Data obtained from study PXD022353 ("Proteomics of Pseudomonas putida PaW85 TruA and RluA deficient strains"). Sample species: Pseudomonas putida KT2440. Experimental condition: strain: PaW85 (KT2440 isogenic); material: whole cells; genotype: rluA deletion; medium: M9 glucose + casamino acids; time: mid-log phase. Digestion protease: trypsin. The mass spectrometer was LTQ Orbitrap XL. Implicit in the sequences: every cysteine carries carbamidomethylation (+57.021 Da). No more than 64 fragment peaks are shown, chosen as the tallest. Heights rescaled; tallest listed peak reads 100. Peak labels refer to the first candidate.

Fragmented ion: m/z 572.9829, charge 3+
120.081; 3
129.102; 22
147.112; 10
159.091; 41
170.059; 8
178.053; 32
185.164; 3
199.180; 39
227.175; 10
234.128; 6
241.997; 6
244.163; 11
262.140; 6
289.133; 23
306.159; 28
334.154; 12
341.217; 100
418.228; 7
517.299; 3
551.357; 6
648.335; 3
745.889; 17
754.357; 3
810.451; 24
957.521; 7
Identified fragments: 129.102 (y1-H2O), 147.112 (y1), 159.091 (immonium W), 199.180 (a2), 227.175 (b2), 262.140 (y2), 418.228 (y4), 517.299 (y5), 648.335 (y6), 745.889 (y13++), 810.451 (b7-NH3)
Putative peptide: ILTGWKQELMVGVDK
Confidence in the match: 0.90
Alternative assignments: -
PTMs: none
Molecular formula: C78H129N19O22S
Share of listed intensity explained: 42%
Backbone bonds with an ion: 6 of 14
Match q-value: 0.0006
Taxon: Pseudomonas putida
Precursor neutral mass: 1715.927 Da